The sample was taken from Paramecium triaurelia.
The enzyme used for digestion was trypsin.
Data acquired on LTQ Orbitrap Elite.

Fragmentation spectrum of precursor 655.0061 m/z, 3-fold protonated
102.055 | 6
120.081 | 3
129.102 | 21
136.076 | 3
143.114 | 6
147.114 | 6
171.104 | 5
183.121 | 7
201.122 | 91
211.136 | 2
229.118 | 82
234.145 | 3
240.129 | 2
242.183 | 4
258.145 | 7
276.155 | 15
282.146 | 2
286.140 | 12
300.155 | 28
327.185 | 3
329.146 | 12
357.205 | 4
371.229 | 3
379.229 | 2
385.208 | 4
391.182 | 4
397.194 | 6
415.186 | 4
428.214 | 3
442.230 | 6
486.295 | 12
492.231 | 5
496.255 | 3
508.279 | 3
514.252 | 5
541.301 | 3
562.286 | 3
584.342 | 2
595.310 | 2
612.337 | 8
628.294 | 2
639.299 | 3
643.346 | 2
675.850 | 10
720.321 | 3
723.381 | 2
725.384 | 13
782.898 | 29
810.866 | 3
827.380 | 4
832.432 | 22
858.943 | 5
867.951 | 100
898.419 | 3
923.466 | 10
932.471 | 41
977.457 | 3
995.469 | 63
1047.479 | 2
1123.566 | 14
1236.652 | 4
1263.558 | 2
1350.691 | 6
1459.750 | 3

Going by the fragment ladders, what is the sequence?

The precursor at m/z 655.0061, charge 3+, has a neutral mass of 1961.996 Da.

y series (read from the C-terminus; start 19.018, water plus a proton):
y1 147.114: +128.096 = K
y2 276.155: +129.041 = E
y3 391.182: +115.027 = perhaps D
y4 492.231: +101.049 = T
y5 639.299: +147.068 = F
y7 827.380: +188.081 = maybe G + M, or S + T; order not shown
y8 898.419: +71.039 = A
y9 995.469: +97.050 = P
y10 1123.566: +128.097 = K
y11 1236.652: +113.086 = L/I
y12 1350.691: +114.039 = N
Gap between the last y ion and the whole peptide (MH+): 612.31 = an unassigned stretch

b ladder as read from the N-terminus, with a proton (1.007) as the base:
b2 229.118: +228.111 = maybe D + L/I, or E + V, or M + P; order not shown
b3 300.155: +71.037 = A
b5 514.252: +214.097 = maybe D + V; order not shown

The complement of y 1350.691 lies 99.07 from b 514.252: V

So far the sequence reads [228.111 Da]A[214.097 Da]VNLKPA[188.081 Da]FT[115.027 Da]EK, with masses in place of the unread parts. Any L could be I.

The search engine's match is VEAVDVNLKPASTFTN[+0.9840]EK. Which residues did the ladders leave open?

228.111 Da is VE, whose residues add up to 228.111.
214.097 Da is VD, whose residues add up to 214.095.
188.081 Da is ST, whose residues add up to 188.080.
115.027 Da is N[+0.9840], whose residues add up to 115.027.
Whole peptide: calculated 1961.995 Da, measured 1961.996.

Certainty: 99%
Identified fragments:
867.951 → y16++
201.122 → a2
229.118 → b2
995.469 → y9
932.471 → y17++
782.898 → y14++
300.155 → b3
832.432 → y15++
129.102 → y1-H2O
276.155 → y2
1123.566 → y10
725.384 → y13++
329.146 → int. DVN
286.140 → int. AVD
923.466 → y17-H2O++
675.850 → y12++
612.337 → b12++
258.145 → y2-H2O
1350.691 → y12
102.055 → imm E
147.114 → y1
442.230 → int. DVNL
492.231 → y4
858.943 → y16-H2O++
514.252 → b5
1236.652 → y11
385.208 → int. AVDV
415.186 → int. EAVD
827.380 → y7
391.182 → y3
562.286 → y10++
977.457 → y9-H2O
898.419 → y8
120.081 → imm F
639.299 → y5
428.214 → int. VDVN
282.146 → b3-H2O
595.310 → b6-H2O